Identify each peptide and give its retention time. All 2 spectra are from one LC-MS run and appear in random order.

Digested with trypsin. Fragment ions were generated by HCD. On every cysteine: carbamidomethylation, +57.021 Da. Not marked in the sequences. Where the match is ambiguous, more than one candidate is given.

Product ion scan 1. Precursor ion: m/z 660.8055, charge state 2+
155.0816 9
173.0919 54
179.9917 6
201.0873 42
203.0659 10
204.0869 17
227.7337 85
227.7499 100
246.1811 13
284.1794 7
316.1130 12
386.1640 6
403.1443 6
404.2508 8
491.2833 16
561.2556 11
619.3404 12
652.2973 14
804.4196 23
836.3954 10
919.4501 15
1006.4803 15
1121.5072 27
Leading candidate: AENSDGQQSSAVK 99%
Fragment matches: a2 173.0919 | b2 201.0873 | internal-SD 203.0659 | y2 246.1811 | y4 404.2508 | y5 491.2833 | y6 619.3404 | p-NH3^2+ 652.2973 | y8 804.4196 | y9 919.4501 | y10 1006.4803
RT: 14.4 min

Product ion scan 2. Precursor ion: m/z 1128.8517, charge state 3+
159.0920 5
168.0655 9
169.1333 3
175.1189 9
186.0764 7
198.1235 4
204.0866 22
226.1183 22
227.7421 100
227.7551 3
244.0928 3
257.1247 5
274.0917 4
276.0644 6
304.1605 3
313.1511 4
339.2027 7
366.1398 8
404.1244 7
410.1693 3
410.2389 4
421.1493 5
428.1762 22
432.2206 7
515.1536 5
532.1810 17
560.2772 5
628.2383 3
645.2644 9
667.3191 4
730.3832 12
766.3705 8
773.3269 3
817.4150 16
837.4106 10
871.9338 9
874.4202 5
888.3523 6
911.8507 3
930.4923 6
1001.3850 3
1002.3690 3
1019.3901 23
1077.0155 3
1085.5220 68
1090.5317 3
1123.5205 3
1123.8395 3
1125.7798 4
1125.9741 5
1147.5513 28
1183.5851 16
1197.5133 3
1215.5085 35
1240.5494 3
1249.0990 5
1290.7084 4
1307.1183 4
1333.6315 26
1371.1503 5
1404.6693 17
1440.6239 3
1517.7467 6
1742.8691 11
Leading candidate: CDQQIQDMPVPQSDPQLAWGCISGLQQER 99%
Fragment matches: imm W 159.0920 | y1 175.1189 | internal-PQ-CO 198.1235 | internal-PQ 226.1183 | internal-DQ 244.0928 | internal-QQ 257.1247 | b2 276.0644 | y2 304.1605 | internal-PQS 313.1511 | internal-PQL 339.2027 | b3 404.1244 | internal-PQLA 410.2389 | internal-PQSD 428.1762 | y3 432.2206 | b4-NH3 515.1536 | b4 532.1810 | y4 560.2772 | b5-NH3 628.2383 | b5 645.2644 | y11^2+ 667.3191 | y6 730.3832 | b6 773.3269 | y7 817.4150 | y15^2+ 871.9338 | b7 888.3523 | y8 930.4923 | b8-H2O 1001.3850 | b8-NH3 1002.3690 | b8 1019.3901 | y19-NH3^2+ 1077.0155 | y19^2+ 1085.5220 | y9 1090.5317 | y10 1147.5513 | y21^2+ 1183.5851 | b10-H2O 1197.5133 | b10 1215.5085 | y22^2+ 1249.0990 | y11 1333.6315 | y12 1404.6693 | b12 1440.6239 | y13 1517.7467 | y15 1742.8691
RT: 41.1 min